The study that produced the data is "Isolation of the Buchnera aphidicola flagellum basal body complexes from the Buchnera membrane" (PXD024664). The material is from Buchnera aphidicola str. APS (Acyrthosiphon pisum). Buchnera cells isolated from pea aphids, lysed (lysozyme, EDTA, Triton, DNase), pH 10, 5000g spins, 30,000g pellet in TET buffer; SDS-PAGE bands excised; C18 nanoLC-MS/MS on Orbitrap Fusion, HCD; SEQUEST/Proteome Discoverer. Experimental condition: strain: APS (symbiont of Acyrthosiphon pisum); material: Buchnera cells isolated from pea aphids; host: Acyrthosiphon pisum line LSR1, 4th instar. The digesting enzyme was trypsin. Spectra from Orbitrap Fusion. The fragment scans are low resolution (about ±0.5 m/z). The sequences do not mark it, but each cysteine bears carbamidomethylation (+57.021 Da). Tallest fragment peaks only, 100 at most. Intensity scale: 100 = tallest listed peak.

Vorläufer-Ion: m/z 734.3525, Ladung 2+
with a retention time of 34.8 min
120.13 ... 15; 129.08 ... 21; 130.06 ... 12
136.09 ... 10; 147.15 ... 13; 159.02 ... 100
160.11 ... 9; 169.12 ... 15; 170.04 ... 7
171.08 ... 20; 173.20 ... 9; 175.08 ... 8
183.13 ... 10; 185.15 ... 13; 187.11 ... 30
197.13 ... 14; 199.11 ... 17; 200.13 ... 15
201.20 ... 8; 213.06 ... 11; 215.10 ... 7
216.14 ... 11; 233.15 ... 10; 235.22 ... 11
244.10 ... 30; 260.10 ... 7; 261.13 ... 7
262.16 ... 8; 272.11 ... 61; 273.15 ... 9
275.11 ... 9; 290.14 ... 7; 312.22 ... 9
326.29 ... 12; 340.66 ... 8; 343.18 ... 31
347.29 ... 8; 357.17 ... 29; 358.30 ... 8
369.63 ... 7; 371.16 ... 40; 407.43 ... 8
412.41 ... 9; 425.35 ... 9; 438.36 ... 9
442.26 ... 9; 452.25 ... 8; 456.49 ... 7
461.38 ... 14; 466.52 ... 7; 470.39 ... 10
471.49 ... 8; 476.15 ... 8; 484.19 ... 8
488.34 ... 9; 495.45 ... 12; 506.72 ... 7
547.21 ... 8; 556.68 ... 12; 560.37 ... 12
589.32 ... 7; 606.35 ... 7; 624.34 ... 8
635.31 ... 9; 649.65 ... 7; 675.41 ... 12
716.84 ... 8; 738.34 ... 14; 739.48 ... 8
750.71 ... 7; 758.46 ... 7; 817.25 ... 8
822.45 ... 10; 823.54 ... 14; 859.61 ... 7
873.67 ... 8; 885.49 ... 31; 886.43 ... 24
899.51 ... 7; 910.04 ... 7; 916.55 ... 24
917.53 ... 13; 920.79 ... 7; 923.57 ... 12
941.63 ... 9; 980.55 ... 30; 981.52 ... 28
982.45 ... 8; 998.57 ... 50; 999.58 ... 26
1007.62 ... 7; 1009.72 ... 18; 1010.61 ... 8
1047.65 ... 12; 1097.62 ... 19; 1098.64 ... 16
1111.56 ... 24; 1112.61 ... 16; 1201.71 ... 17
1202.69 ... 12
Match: LGWMGTM(+15.99)DVNSIK - near certain, 99%
Calculated mass: 1466.6898 Da | Mass error: +0.5 ppm | Bond coverage: 11 of 12 | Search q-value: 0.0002 | Source protein: UPF0114 protein in repA1-repA2 intergenic region (BUpL02, Q9ZEZ0) | Neutral mass: 1466.690 Da
Assigned peaks: 129.08 y1-H2O, 147.15 y1, 159.02 immonium W, 171.08 b2, 260.10 y2, 347.29 y3, 357.17 b3, 358.30 b3 M+1, 461.38 y4, 488.34 b4, 560.37 y5, 675.41 y6, 822.45 y7, 923.57 y8, 980.55 y9, 1007.62 b9, 1111.56 y10, 1112.61 y10 M+1